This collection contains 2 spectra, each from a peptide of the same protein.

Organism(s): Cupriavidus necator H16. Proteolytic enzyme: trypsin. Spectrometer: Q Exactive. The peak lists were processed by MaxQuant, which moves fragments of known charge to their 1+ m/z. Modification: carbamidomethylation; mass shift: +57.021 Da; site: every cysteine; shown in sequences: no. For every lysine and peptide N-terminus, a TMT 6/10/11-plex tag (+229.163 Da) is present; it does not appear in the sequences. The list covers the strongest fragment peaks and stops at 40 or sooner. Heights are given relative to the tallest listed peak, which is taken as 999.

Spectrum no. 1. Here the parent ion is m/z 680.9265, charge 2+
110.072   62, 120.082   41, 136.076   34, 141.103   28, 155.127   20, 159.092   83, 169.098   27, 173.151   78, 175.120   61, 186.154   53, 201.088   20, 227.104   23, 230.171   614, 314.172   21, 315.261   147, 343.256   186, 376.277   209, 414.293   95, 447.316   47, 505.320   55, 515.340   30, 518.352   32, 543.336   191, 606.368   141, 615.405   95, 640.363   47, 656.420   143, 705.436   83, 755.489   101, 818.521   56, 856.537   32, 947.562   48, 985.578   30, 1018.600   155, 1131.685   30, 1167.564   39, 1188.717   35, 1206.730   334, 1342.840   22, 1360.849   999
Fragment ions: prec 1360.849, cleaved tag 230.171, y1 376.277, b3 543.336, b1 343.256, y7 1018.600, a1 315.261, b4 656.420, y3 606.368, b5 755.489, b2 414.293, y4 705.436, y5 818.521, y2 505.320, y6 947.562, b6 856.537, a3 515.340, b7 985.578, internal-AEL 314.172
Best match: IAELVTEK (confident, 99%)

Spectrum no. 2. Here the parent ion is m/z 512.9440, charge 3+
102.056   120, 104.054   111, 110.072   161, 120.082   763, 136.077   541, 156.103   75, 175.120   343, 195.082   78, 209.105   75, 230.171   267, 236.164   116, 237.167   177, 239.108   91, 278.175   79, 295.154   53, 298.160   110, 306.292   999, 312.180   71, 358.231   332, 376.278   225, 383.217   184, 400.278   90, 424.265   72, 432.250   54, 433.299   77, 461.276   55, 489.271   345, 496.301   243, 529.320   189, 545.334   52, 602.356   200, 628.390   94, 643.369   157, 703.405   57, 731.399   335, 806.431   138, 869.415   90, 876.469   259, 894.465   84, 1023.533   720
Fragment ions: immonium F 120.082, immonium Y 136.077, b2 489.271, y1 175.120, b4 731.399, b1 358.231, cleaved tag 230.171, y4 496.301, b3 602.356, y3 383.217, immonium H 110.072, y5 643.369, y6 806.431, immonium E 102.056, immonium M 104.054, b5 894.465, internal-AH 209.105, y2 312.180, a4 703.405, a2 461.276, y2-NH3 295.154
Best match: QMLEYFLAHR (confident, 99%)

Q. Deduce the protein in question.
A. DNA gyrase subunit A (gyrA, Q0KDI5).

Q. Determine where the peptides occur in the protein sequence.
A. IAELVTEK (277-284), QMLEYFLAHR (349-358).

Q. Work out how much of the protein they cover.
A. The peptides include 18 of the 888 residues of the protein (2%).